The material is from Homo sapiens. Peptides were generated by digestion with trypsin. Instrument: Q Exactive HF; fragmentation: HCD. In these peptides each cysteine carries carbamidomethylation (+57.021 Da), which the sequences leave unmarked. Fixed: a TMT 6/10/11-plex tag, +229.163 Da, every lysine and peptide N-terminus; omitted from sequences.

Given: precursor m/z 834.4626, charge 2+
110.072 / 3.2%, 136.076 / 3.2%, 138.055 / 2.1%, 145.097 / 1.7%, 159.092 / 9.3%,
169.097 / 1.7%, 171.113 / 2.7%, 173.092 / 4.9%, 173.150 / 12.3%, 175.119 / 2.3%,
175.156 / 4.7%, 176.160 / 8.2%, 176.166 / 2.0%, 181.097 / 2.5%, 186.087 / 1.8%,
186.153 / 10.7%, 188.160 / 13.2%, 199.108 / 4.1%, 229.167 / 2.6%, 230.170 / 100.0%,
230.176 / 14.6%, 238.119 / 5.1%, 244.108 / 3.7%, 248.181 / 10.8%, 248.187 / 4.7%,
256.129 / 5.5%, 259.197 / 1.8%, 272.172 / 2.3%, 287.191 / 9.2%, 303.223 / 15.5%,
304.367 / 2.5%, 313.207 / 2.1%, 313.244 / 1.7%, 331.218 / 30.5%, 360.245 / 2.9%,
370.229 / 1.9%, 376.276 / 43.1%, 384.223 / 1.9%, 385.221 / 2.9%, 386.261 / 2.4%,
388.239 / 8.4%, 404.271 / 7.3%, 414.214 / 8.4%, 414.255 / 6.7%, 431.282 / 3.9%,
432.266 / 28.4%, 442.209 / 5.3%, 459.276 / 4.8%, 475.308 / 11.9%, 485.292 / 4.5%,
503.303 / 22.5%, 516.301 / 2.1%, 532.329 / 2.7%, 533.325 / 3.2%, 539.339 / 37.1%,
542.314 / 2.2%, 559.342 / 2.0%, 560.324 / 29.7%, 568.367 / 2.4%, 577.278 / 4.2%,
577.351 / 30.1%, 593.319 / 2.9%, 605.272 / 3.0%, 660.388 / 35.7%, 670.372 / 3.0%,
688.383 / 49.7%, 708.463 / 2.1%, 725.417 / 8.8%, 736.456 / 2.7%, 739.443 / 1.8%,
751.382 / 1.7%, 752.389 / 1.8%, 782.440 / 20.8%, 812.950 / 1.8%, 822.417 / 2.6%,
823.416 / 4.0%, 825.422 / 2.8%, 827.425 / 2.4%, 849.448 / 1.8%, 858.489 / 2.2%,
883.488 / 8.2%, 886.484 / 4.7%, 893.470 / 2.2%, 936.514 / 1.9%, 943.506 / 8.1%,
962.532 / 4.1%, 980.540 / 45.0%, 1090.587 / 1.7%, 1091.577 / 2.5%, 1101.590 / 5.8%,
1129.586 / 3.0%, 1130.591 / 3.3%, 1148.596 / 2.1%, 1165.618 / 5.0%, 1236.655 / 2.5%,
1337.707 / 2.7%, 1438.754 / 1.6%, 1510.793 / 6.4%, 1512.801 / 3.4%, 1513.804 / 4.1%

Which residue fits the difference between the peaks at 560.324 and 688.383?
That is a gap of 128.059, so it matches glutamine (Q) (residue mass 128.059).

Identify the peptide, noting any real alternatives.
TTAGQPTGWYK, very high

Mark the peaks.
y1 (376.276); y2 (539.339); y3 (725.417); y4 (782.440); y5 (883.488); y6 (980.540); y8 (1165.618); y9 (1236.655); y10 (1337.707); b1 (331.218); b2 (432.266); b3 (503.303); b4 (560.324); b5 (688.383); b7 (886.484); b8 (943.506); b9 (1129.586); y6-H2O (962.532); y7-H2O (1090.587); y7-NH3 (1091.577); y8-NH3 (1148.596); b2-H2O (414.255); b3-H2O (485.292); b4-H2O (542.314); b5-H2O (670.372); a1 (303.223); a2 (404.271); a3 (475.308); a4 (532.329); a5 (660.388); a7 (858.489); a9 (1101.590); internal TA-CO (145.097); internal PT-CO (171.113); internal TA (173.092); internal PT-H2O (181.097); internal GQ (186.087); internal PT (199.108); internal PTG-H2O (238.119); internal GW (244.108); internal PTG (256.129); internal PTGW (442.209); internal PTGWY (605.272); Y immonium (136.076); W immonium (159.092); intact tag (230.170); b9 M+1 (1130.591)